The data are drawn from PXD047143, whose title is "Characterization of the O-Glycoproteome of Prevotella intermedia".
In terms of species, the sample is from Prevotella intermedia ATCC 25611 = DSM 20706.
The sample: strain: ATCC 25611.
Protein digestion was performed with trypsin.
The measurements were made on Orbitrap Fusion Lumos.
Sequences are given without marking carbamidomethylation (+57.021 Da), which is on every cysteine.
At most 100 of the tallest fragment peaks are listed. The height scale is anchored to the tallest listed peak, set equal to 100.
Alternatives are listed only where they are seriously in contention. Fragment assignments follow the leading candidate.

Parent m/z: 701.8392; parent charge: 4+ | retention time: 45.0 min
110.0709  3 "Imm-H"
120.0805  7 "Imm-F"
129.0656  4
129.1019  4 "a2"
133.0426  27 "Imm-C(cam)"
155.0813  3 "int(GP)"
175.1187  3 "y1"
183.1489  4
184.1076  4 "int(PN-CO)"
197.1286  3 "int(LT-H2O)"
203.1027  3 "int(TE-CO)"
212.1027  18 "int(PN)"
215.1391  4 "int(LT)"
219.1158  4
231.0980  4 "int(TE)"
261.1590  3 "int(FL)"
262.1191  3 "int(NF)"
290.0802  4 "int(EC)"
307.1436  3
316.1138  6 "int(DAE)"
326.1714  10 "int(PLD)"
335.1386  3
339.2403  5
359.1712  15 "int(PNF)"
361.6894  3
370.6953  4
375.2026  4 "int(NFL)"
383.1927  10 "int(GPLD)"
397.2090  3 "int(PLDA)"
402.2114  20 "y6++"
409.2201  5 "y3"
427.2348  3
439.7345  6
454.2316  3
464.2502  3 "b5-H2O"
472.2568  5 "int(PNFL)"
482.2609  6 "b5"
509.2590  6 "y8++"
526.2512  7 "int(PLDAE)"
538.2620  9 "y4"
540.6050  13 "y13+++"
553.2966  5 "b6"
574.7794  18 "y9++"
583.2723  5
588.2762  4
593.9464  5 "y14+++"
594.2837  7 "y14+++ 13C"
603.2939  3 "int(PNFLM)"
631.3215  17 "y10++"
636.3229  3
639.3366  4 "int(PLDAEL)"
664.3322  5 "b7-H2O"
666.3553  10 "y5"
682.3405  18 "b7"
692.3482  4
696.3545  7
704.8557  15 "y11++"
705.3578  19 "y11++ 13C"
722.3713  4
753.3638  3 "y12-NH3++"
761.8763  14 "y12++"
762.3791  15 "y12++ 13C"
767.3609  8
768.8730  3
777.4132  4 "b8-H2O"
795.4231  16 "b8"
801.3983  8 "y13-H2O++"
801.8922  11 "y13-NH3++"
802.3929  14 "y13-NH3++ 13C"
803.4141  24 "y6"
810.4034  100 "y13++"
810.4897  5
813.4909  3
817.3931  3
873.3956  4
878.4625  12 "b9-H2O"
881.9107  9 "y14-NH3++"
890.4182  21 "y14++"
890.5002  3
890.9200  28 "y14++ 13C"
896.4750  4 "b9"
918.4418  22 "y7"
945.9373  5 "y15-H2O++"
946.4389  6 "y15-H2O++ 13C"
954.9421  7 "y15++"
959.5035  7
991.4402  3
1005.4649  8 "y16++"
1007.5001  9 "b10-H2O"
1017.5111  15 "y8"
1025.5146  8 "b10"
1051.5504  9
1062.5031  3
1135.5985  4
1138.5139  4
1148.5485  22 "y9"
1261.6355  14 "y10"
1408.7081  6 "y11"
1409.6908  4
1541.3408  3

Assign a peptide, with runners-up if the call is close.
VGPLDAELTECPNFLMVDHKEFSR
Probability correct: 0.99

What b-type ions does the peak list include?
b5, b6, b7, b8, b9 and b10.

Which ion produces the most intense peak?
Identity of m/z 810.4034: y13++ - the last 13 residues (PNFLMVDHKEFSR), charge 2+.

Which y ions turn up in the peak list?
y1, y3, y4, y5, y6, y7, y8, y9, y10, y11, y12, y13, y14, y15 and y16.

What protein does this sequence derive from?
Uncharacterized protein (CUB97_09355, A0A2M8MBF3), residues 265 to 288.